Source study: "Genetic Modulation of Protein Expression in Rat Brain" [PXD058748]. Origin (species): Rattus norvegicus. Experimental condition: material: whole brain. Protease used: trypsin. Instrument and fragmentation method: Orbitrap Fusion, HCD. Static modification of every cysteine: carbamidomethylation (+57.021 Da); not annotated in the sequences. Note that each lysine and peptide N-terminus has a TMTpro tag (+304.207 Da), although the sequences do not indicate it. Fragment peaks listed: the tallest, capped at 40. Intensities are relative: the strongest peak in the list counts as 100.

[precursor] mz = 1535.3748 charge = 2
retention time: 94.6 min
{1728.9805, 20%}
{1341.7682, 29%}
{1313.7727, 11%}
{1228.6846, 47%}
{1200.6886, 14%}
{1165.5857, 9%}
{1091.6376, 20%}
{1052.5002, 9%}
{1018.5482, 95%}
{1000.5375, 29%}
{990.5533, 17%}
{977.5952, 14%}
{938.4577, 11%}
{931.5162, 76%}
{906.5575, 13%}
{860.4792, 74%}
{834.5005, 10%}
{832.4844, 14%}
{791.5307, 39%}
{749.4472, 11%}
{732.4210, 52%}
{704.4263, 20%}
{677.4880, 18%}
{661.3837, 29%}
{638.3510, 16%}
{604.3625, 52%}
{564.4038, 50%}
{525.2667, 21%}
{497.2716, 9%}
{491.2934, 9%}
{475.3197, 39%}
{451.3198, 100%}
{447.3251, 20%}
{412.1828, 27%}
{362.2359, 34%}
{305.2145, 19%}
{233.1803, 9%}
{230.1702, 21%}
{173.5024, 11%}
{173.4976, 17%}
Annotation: 451.3198 -> y(1); 564.4038 -> y(2); 677.4880 -> y(3); 791.5307 -> y(4); 906.5575 -> y(5); 977.5952 -> y(6); 1091.6376 -> y(7); 1728.9805 -> y(14); 362.2359 -> b(1); 475.3197 -> b(2); 604.3625 -> b(3); 661.3837 -> b(4); 732.4210 -> b(5); 860.4792 -> b(6); 931.5162 -> b(7); 1018.5482 -> b(8); 1228.6846 -> b(10); 1341.7682 -> b(11); 1000.5375 -> b(8)-18; 447.3251 -> a(2); 704.4263 -> a(5); 832.4844 -> a(6); 990.5533 -> a(8); 1200.6886 -> a(10); 1313.7727 -> a(11); 412.1828 -> int PGAGE; 525.2667 -> int PGAGEI; 305.2145 -> intact tag
Best hit: GIEGAQASPLIPGAGEIINADNIIK (prob. 0.99)
Modified residues: only the fixed ones | Monoisotopic mass: 3068.7367 Da | Mass error: -0.5 ppm | Share of listed intensity explained: 88% | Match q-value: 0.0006 | Taxon: Rattus norvegicus | Residues the ladder does not order: P9-L10, P12-I18